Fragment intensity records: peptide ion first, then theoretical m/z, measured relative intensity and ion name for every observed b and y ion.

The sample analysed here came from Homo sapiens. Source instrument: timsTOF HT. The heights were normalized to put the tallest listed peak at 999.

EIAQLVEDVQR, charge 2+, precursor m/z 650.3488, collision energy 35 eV
442.230 = 964 <b4>
646.315 = 739 <y5>
745.384 = 999 <y6>
858.468 = 712 <y7>
1057.564 = 469 <y9>

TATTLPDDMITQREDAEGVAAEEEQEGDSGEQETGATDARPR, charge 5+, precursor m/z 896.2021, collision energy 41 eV
488.271 = 798 <b5>
499.310 = 554 <y4>
537.270 = 999 <y10++>
694.332 = 826 <y13++>
737.848 = 992 <y14++>
795.361 = 755 <y15++>
815.378 = 985 <b8>
823.872 = 618 <y16++>
888.393 = 762 <y17++>
952.422 = 331 <y18++>
973.444 = 647 <b18++>
1016.944 = 402 <y19++>
1022.978 = 683 <b19++>
1081.465 = 712 <y20++>
1094.015 = 690 <b21++>
1145.986 = 712 <y21++>
1217.023 = 395 <y23++>
1223.058 = 568 <b23++>
1287.579 = 359 <b24++>

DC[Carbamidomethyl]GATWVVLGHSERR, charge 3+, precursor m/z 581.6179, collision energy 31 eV
276.065 = 616 <b2>
333.086 = 623 <b3>
477.267 = 719 <y8++>
505.171 = 607 <b5>
526.802 = 687 <y9++>
619.841 = 616 <y10++>
670.365 = 999 <y11++>
684.354 = 512 <y5>
705.884 = 791 <y12++>
734.394 = 751 <y13++>
741.375 = 536 <y6>
814.410 = 448 <y14++>
854.459 = 264 <y7>
953.528 = 536 <y8>

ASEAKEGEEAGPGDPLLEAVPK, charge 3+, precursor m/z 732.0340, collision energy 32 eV
244.166 = 780 <y2>
343.234 = 360 <y3>
433.771 = 916 <y8++>
466.204 = 420 <b9++>
487.251 = 213 <b5>
491.284 = 461 <y9++>
530.233 = 473 <b11++>
543.314 = 343 <y5>
568.322 = 999 <y11++>
578.759 = 591 <b12++>
596.832 = 420 <y12++>
607.270 = 514 <b13++>
616.294 = 893 <b6>
632.351 = 408 <y13++>
656.398 = 154 <y6>
664.784 = 367 <b14++>
696.872 = 479 <y14++>
713.310 = 532 <b15++>
769.482 = 290 <y7>
802.358 = 260 <b8>
866.535 = 183 <y8>
890.915 = 396 <b18++>
918.473 = 644 <y18++>
926.434 = 544 <b19++>
931.400 = 384 <b9>
953.991 = 355 <y19++>
975.968 = 573 <b20++>
981.562 = 307 <y9>
1002.437 = 307 <b10>
1018.513 = 278 <y20++>
1059.459 = 219 <b11>
1135.636 = 296 <y11>
1328.560 = 254 <b14>